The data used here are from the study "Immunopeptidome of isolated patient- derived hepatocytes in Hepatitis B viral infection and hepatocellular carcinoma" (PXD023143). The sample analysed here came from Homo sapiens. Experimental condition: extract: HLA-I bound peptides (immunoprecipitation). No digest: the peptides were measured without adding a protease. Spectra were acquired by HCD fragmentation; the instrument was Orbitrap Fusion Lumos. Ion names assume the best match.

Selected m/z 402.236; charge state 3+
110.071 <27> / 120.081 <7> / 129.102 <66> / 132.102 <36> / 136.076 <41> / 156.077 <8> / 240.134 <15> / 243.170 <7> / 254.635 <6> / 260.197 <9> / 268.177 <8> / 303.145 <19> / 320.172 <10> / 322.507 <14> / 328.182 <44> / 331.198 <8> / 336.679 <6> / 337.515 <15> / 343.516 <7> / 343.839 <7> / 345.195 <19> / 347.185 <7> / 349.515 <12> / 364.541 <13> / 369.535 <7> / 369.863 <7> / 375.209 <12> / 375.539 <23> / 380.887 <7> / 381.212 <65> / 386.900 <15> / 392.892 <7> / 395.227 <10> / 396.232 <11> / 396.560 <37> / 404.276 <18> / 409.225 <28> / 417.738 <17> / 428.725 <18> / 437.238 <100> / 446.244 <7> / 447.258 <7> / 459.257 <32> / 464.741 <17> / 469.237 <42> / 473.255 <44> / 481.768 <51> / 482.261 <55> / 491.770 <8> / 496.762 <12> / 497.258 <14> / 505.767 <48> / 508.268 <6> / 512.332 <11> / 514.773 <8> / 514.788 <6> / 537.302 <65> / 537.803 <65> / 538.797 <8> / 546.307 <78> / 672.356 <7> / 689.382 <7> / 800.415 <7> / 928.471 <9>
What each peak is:
y1+ +L 132.102
y2+ +K 260.197
b2+ +YR 320.172
b5+ +VNR 689.382
b5++ 345.195
b6++ +Q 409.225
b7++ +Q 473.255
b8++ +K 537.302
y2-NH3+ 243.170
b2-NH3+ 303.145
b5-NH3+ 672.356
b5-NH3++ 336.679
b6-NH3+ 800.415
b7-NH3+ 928.471
b7-NH3++ 464.741
precursor-H2O+++ 396.232
precursor-NH3+++ 396.560
imm. Y 136.076
b8++ 13C 537.803
Hits:
* YRVNRQQKL | 99%
Modified residues: none; Calculated monoisotopic mass: 1203.6836 Da; Explained intensity: 32%; Cleavages seen: 5 of 8; From protein: TGF-beta receptor type-2 (TGFBR2, P37173); Location: 189-197; Protein's organism: Homo sapiens; Stretches of unproven order: Y1-R2, V3-R5